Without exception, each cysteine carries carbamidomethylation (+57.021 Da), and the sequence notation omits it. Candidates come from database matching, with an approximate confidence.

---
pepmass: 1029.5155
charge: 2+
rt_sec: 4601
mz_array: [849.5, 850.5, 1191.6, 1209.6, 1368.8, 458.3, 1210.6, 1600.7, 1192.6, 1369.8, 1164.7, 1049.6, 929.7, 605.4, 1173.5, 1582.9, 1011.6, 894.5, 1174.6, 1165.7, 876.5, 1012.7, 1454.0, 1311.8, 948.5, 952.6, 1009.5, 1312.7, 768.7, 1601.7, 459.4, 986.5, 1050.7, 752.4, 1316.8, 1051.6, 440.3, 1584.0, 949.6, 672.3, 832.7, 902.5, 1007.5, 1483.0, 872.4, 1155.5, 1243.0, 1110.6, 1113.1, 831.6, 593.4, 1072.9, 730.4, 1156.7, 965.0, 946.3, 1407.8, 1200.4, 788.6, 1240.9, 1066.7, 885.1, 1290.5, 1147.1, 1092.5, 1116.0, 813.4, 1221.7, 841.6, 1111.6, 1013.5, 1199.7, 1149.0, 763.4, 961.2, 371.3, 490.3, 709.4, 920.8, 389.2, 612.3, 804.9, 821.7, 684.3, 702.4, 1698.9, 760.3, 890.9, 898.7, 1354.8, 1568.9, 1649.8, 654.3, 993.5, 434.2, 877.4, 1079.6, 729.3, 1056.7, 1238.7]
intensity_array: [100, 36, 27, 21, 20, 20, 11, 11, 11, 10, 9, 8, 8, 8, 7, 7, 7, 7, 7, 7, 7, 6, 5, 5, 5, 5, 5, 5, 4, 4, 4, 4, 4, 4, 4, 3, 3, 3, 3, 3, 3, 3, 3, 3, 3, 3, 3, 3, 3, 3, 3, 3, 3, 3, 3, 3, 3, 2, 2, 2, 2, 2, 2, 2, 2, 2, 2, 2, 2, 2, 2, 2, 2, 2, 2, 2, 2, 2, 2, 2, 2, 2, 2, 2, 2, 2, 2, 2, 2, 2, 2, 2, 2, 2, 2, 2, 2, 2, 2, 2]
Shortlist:
1. TVCESLGFDTVPFFPTLK, 99%
PTMs: only the fixed ones; Formula: C96H144N20O28S; Theoretical neutral mass: 2057.0180 Da; Error: -0.7 ppm; Bonds covered: 10 of 17; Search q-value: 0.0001; Measured neutral mass: 2057.016 Da
Peak annotations:
849.5  y7
850.5  y7 iso1
1191.6  b11-H2O
1209.6  b11
1368.8  y12
458.3  y4
1210.6  b11 iso1
1600.7  b14
1192.6  b11-H2O iso1
1369.8  y12 iso1
1164.7  y10
1049.6  y9
605.4  y5
894.5  b8
1165.7  y10 iso1
876.5  b8-H2O
1311.8  y11
948.5  y8
1009.5  b9
1312.7  y11 iso1
1601.7  b14 iso1
459.4  y4 iso1
1050.7  y9 iso1
752.4  y6
440.3  y4-H2O
949.6  y8 iso1
672.3  b6-H2O
1110.6  b10
1092.5  b10-H2O
1111.6  b10 iso1
490.3  b4
877.4  b8-H2O iso1
729.3  b7-H2O

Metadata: The sample was taken from Trypanosoma brucei brucei TREU927. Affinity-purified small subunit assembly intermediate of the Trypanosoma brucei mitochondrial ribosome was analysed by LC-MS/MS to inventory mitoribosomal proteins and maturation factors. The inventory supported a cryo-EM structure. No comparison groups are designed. Sample details: strain: TREU927; material: affinity-purified mitoribosomal small subunit assembly intermediate. The proteins were cleaved with trypsin. Spectrometer: LTQ Orbitrap Elite. Fragment masses are of low resolution, good to about 0.5 m/z.